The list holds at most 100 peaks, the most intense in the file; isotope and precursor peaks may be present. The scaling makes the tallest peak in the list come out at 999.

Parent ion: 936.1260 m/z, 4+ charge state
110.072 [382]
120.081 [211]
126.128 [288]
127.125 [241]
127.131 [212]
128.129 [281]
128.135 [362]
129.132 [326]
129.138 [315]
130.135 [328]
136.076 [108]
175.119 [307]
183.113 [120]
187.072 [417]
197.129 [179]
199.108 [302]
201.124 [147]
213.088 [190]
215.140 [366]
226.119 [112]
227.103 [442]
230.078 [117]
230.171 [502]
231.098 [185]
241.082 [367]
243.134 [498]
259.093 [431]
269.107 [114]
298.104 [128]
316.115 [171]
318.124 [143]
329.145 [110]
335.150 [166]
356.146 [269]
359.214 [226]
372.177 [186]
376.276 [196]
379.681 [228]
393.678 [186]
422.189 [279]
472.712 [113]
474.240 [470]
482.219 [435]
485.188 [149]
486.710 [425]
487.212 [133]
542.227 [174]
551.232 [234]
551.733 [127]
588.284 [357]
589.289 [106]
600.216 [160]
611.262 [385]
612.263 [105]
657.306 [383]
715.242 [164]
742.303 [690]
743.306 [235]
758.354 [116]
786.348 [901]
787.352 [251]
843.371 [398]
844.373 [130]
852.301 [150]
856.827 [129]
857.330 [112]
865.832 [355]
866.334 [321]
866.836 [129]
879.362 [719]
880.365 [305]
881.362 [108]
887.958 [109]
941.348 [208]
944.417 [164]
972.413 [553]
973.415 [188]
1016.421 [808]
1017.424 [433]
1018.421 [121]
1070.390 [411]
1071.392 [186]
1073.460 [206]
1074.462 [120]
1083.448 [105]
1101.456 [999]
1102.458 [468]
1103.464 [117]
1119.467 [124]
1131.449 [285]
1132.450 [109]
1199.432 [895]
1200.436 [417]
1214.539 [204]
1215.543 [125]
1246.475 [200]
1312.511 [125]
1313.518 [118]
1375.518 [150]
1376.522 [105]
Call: [TMT6plex]-EDNS[Phospho]EGEEILEEVGGDPEEEDDHHMEFC[Carbamidomethyl]R, 0.99
Molecular formula: C146[13C]4H223N39[15N]O66PS2
Calculated monoisotopic mass: 3740.4607 Da
Precursor mass error: +3.8 ppm
Backbone bonds with an ion: 18 of 28
Taxon: Mus musculus
Observed mass: 3740.475 Da
Interpreted peaks: y1 at 175.119 | y2 at 335.150 | y3 at 482.219 | y4 at 611.262 | y5 at 742.303 | y6 at 879.362 | y7 at 1016.421 | y8 at 1131.449 | y9 at 1246.475 | y10 at 1375.518 | y13^2 at 865.832 | b1 at 359.214 | b2 at 474.240 | b3 at 588.284 | b6 at 941.348 | b7 at 1070.390 | b8 at 1199.432 | b9 at 1312.511 | y2-NH3 at 318.124 | y13-H2O^2 at 856.827 | b4-H3PO4 at 657.306 | b5-H3PO4 at 786.348 | b6-H3PO4 at 843.371 | b7-H3PO4 at 972.413 | b8-H3PO4 at 1101.456 | b9-H3PO4 at 1214.539 | EG internal at 187.072 | PE-CO internal at 199.108 | DP internal at 213.088 | EI-CO internal at 215.140 | PE internal at 227.103 | DN internal at 230.078 | EE-CO internal at 231.098 | EE-H2O internal at 241.082 | EI internal at 243.134 | EE internal at 259.093 | HM internal at 269.107 | EGE-H2O internal at 298.104 | EGE internal at 316.115 | VGGD internal at 329.145 | PEE internal at 356.146 | EEI internal at 372.177 | PEEE internal at 485.188 | PEEED internal at 600.216 | PEEEDD internal at 715.242 | imm. H at 110.072 | imm. F at 120.081 | intact tag at 230.171 | reporter at 126.128 | reporter at 127.125 | reporter at 127.131 | reporter at 128.129 | reporter at 128.135 | reporter at 129.132 | reporter at 129.138 | reporter at 130.135 | b3 iso1 at 589.289 | y4 iso1 at 612.263 | y5 iso1 at 743.306 | b5-H3PO4 iso1 at 787.352 | b6-H3PO4 iso1 at 844.373 | y13-H2O^2 iso1 at 857.330 | y13^2 iso1 at 866.334 | y13^2 iso2 at 866.836 | y6 iso1 at 880.365 | y6 iso2 at 881.362 | b7-H3PO4 iso1 at 973.415 | y7 iso1 at 1017.424 | y7 iso2 at 1018.421 | b7 iso1 at 1071.392 | b8-H3PO4 iso1 at 1102.458 | b8-H3PO4 iso2 at 1103.464 | y8 iso1 at 1132.450 | b8 iso1 at 1200.436 | b9-H3PO4 iso1 at 1215.543 | b9 iso1 at 1313.518 | y10 iso1 at 1376.522

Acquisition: The sample was taken from Mus musculus.